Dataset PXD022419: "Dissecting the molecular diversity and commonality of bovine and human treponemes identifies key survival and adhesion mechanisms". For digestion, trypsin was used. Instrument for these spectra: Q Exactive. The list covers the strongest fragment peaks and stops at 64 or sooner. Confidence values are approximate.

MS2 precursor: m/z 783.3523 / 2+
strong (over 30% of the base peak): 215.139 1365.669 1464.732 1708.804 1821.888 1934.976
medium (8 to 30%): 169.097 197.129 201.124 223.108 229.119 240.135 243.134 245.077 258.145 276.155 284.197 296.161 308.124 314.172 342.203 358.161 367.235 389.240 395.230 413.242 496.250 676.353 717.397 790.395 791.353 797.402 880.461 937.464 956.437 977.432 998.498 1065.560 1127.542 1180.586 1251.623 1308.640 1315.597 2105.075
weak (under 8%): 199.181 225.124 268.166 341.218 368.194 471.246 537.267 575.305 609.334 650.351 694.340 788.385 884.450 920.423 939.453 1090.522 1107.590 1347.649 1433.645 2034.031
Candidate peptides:
  SYGMENSFLENFK | very likely, 90%
Error: +2.1 ppm | Share of listed intensity explained: 9% | Backbone bonds with an ion: 7 of 12 | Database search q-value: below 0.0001 | Protein match: ABC transporter ATP-binding protein (FUT82_14275, A0A0B7GXR8) | Measured neutral mass: 1564.690 Da | Order not fixed by the main ion series: S1-Y2, S7-F8, E10-K13
Fragment annotation: 537.267 [y4]; 650.351 [y5]; 884.450 [y7]; 998.498 [y8]; 1127.542 [y9]; 1315.597 [y11]; 308.124 [b3]; 223.108 [a2]
Probable co-eluting peptide: EIAVLLDEVGGADKFNTGEIEK (3+), giving 243.134 [b2]; 276.155 [y2]; 314.172 [b3]; 389.240 [y3]; 413.242 [b4]; 575.305 [y5]; 676.353 [y6]; 790.395 [y7]; 937.464 [y8]; 1065.560 [y9]; 1180.586 [y10]; 1251.623 [y11]; 1308.640 [y12]; 1365.669 [y13]; 1464.732 [y14]; 1708.804 [y16]; 1821.888 [y17]; 1934.976 [y18]; 2034.031 [y19]; 2105.075 [y20]